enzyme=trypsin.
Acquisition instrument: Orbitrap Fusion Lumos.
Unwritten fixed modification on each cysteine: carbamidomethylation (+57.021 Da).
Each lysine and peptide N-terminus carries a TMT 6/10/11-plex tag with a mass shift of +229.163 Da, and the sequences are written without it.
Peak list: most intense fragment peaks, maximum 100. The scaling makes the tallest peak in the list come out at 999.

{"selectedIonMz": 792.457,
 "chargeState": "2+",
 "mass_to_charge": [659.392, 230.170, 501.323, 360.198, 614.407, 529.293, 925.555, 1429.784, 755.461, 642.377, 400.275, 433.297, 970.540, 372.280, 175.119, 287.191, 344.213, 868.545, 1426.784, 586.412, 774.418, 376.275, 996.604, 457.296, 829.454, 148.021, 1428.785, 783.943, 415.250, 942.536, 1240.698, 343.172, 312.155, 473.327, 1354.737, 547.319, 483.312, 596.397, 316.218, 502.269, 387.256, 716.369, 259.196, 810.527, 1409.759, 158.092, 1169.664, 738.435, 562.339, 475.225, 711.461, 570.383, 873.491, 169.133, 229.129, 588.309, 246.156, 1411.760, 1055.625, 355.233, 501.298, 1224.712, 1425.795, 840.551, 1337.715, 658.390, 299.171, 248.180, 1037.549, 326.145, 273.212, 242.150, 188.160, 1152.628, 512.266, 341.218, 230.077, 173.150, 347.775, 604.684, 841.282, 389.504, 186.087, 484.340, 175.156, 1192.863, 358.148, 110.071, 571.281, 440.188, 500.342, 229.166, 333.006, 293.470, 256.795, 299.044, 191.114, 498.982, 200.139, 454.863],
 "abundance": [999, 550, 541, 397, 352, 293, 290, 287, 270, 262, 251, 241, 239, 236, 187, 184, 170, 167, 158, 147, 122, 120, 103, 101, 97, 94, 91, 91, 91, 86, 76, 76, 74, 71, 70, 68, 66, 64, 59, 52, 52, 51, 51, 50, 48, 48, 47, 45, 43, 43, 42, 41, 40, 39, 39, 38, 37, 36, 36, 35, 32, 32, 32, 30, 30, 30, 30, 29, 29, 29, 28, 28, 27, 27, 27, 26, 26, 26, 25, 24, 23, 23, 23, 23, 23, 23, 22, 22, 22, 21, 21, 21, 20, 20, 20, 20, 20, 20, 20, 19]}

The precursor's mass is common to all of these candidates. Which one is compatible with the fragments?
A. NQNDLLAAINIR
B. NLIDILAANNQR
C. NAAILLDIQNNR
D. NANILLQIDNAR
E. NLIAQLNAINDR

Pick D, NANILLQIDNAR. How many b and y ions does each candidate match? 3 for A, 5 for B, 5 for C, 19 for D and 7 for E.

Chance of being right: 85%
Alternatives: NANIILQIDNAR (10%)
Peak labels under the best match: y1-NH3+ = 158.092 | y1+ = 175.119 | y2-NH3+ = 229.129 | cleaved tag = 230.170 | y2+ = 246.156 | internal ANI = 299.171 | a1+ = 316.218 | internal NIL = 341.218 | y3-NH3+ = 343.172 | b1+ = 344.213 | internal LLQ = 355.233 | y3+ = 360.198 | a2+ = 387.256 | b2+ = 415.250 | y4+ = 475.225 | a3+ = 501.298 | b3-NH3+ = 512.266 | b3+ = 529.293 | y5-NH3+ = 571.281 | y5+ = 588.309 | b4+ = 642.377 | y6+ = 716.369 | b5-NH3+ = 738.435 | b5+ = 755.461 | precursor-NH3++ = 783.943 | y7+ = 829.454 | a6+ = 840.551 | b6+ = 868.545 | y8+ = 942.536 | b7+ = 996.604 | y9+ = 1055.625 | y10-NH3+ = 1152.628 | y10+ = 1169.664 | b9+ = 1224.712 | y11+ = 1240.698